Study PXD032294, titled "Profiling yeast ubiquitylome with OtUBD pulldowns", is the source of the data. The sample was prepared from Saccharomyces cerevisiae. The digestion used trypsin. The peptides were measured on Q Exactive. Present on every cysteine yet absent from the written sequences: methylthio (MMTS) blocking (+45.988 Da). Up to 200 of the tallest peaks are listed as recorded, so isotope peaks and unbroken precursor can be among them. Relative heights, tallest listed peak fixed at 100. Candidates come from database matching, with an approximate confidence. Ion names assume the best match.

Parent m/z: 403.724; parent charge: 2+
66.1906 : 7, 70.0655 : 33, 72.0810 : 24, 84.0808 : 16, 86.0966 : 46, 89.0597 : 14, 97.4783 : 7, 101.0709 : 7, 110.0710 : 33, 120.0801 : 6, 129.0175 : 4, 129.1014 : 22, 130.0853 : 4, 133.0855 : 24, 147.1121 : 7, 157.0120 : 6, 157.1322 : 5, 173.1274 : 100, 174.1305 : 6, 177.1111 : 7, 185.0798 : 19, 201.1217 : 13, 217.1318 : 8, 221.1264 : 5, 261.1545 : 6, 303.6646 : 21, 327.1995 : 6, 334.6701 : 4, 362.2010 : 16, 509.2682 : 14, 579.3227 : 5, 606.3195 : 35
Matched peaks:
  147.11 y1
  261.15 y2
  362.20 y3
  509.27 y4
  606.32 y5
  303.66 y5^2
  201.12 b2
  129.10 y1-H2O
  130.09 y1-NH3
  173.13 a2
  70.07 imm. P
  72.08 imm. V
  84.08 imm. K-NH3
  120.08 imm. F
  174.13 a2 M+1
Best candidate: TVPFTNK
Confidence: 0.99
Modifications: none; Chemical formula: C37H59N9O11; Share of listed intensity explained: 61%; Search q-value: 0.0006; Protein's organism: Saccharomyces cerevisiae